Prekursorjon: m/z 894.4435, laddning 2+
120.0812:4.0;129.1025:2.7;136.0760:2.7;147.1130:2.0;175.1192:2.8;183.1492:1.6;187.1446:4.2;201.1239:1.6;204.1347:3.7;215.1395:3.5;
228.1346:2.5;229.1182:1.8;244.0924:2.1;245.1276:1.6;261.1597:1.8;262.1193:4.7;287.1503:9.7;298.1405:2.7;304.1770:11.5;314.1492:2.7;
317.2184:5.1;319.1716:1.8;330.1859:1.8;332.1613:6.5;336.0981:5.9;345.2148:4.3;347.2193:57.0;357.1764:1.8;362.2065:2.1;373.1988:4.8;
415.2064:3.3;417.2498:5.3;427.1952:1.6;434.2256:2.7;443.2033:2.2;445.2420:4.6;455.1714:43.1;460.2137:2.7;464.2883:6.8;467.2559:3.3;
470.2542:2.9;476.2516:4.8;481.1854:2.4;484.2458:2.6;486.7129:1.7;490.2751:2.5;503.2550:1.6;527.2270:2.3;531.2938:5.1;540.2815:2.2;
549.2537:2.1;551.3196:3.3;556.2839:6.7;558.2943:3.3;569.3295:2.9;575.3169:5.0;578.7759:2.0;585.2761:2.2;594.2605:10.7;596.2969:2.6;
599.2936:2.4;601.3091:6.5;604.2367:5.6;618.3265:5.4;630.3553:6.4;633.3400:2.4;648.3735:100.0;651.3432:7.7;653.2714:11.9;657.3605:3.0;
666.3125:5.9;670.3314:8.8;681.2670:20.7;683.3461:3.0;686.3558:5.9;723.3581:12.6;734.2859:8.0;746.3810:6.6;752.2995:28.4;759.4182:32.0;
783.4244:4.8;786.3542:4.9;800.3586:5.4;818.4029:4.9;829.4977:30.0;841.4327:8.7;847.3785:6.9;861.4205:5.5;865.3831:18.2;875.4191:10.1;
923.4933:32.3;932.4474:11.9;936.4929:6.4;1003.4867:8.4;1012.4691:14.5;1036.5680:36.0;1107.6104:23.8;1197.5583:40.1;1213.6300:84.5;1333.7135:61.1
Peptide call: FRC[Trioxidation]PEALFQPSFLGK [90%]
Chemical formula: C82H122N20O23S; Precursor error: +0.7 ppm; Protein match: Actin (ACT1, P53476); Protein positions: 256-270; Order not fixed by the main ion series: F1-R2, P4-E5
Explained peaks:
* 120.0812 = Imm-F
* 129.1025 = y1-H2O
* 147.1130 = y1
* 204.1347 = y2
* 261.1597 = int. LF
* 287.1503 = b2-NH3
* 298.1405 = int. PEA
* 304.1770 = b2
* 314.1492 = int. PSF-H2O
* 317.2184 = y3
* 332.1613 = int. PSF
* 445.2420 = int. PSFL
* 455.1714 = b3
* 464.2883 = y4
* 551.3196 = y5
* 558.2943 = int. PEALF
* 630.3553 = y6-H2O
* 648.3735 = y6
* 653.2714 = a5
* 681.2670 = b5
* 686.3558 = int. PEALFQ
* 734.2859 = b6-H2O
* 752.2995 = b6
* 847.3785 = b7-H2O
* 865.3831 = b7
* 923.4933 = y8
* 1012.4691 = b8
* 1107.6104 = y10
* 1333.7135 = y12

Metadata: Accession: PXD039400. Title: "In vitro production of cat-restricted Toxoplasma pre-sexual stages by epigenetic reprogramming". Species listed for the study: Homo sapiens and Toxoplasma gondii RH. Sample conditions: strain: RH AP2XII-1 mAID / AP2XI-2 mAID; material: infected human foreskin fibroblast cells; genotype: AP2XII-1 and AP2XI-2 conditional double knockdown (auxin-inducible degron); treatment: indole-3-acetic acid (AP2 depletion); time: 48 h; medium: DMEM with 10% fetal bovine serum. The protein sample was treated with trypsin for digestion. The measurements were made on Q Exactive HF.